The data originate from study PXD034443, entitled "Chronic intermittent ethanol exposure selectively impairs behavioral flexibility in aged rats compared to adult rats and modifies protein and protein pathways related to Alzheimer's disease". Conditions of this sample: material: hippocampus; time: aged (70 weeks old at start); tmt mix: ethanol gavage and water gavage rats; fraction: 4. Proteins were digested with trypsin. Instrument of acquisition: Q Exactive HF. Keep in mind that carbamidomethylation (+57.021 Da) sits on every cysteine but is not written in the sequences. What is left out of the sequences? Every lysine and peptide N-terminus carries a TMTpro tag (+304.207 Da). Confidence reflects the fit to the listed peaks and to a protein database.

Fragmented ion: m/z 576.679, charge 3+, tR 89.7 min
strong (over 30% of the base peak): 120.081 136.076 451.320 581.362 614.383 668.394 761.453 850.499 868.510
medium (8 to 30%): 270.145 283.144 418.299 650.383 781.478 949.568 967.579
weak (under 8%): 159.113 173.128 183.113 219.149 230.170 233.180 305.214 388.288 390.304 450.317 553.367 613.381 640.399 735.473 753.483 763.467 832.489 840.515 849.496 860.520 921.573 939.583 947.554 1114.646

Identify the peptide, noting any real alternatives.
LYSLSVFYK, 0.99

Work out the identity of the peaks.
immonium F	120.081
immonium Y	136.076
intact tag	305.214
a1	390.304
b1	418.299
y1	451.320
a2	553.367
b2	581.362
y2	614.383
a3	640.399
b3-H2O	650.383
b3	668.394
a4	753.483
y3	761.453
b4-H2O	763.467
b4	781.478
a5	840.515
b5-H2O	850.499
y4	860.520
b5	868.510
a6	939.583
y5	947.554
b6-H2O	949.568
b6	967.579
b7	1114.646

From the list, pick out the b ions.
b1, b2, b3, b4, b5, b6 and b7.